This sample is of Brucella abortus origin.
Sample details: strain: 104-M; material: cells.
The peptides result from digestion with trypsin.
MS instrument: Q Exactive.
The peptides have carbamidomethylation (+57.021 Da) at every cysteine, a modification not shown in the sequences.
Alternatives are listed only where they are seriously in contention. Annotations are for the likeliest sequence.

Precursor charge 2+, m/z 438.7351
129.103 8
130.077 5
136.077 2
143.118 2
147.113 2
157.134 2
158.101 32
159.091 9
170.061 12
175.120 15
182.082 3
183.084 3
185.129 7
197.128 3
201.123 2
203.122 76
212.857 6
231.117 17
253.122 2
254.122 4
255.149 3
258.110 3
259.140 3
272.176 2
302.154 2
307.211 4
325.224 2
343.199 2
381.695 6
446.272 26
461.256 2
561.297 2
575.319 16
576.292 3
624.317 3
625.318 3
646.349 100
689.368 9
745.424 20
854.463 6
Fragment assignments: 175.120 y(1), 203.122 a(2), 231.117 b(2), 258.110 int(AEG), 259.140 y(2)-NH3, 302.154 b(3), 446.272 y(4), 575.319 y(5), 646.349 y(6), 745.424 y(7)
ID: MVAEGITR [near certain, 99%]
PTMs: none
Formula: C36H65N11O12S
Monoisotopic mass: 875.4535 Da
Matched intensity: 65%
Species: Brucella abortus